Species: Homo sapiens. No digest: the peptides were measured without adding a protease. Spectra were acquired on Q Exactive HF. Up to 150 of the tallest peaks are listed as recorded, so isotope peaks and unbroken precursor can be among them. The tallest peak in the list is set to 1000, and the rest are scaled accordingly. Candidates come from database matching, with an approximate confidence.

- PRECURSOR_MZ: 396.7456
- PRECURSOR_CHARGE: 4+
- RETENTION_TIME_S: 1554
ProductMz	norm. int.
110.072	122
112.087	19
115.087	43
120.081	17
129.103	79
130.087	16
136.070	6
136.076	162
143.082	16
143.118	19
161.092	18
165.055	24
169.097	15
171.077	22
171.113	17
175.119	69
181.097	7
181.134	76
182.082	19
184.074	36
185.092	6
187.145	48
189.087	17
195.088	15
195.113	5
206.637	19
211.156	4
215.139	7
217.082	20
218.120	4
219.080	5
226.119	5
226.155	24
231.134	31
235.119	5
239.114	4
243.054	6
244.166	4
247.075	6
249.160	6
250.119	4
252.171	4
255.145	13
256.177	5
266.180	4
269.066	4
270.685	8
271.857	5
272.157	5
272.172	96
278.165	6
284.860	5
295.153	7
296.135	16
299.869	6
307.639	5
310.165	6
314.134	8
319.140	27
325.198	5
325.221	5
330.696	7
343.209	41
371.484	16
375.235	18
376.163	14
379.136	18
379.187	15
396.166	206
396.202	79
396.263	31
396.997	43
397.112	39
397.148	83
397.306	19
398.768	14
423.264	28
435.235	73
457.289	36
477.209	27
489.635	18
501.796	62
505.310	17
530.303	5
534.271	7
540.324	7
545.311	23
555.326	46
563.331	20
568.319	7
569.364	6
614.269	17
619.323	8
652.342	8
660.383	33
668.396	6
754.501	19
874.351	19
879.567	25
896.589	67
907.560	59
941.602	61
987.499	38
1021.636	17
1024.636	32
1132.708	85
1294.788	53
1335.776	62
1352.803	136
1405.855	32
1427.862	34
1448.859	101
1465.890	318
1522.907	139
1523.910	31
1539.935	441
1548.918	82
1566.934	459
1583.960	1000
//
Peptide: TLRLRRQPKYPR (very high)
Modified residues: none | Mass error: +0.1 ppm | Share of listed intensity explained: 40% | Bond coverage: 8 of 11 | Species: Homo sapiens
Peak identities:
* 112.087 = R-NH3 immonium
* 136.076 = Y immonium
* 175.119 = y1+
* 187.145 = a2+
* 215.139 = b2+
* 218.120 = y3++
* 255.145 = y2-NH3+
* 266.180 = b6+++
* 272.172 = y2+
* 330.696 = y5++
* 371.484 = y11++++
* 398.768 = b6++
* 435.235 = y3+
* 563.331 = y4+
* 660.383 = y5+
* 907.560 = b7-NH3+
* 1021.636 = b8+
* 1132.708 = b9-NH3+
* 1294.788 = b10-H2O+
* 1352.803 = y10-NH3+
* 1465.890 = y11-NH3+
* 1583.960 = p+
Probable co-eluting peptide: PTDMEHTGHY/3 at m/z 396.50, with y1+ 182.082, b3+ 314.134, y2+ 319.140, y3+ 376.163, y4+ 477.209, y5+ 614.269, y7+ 874.351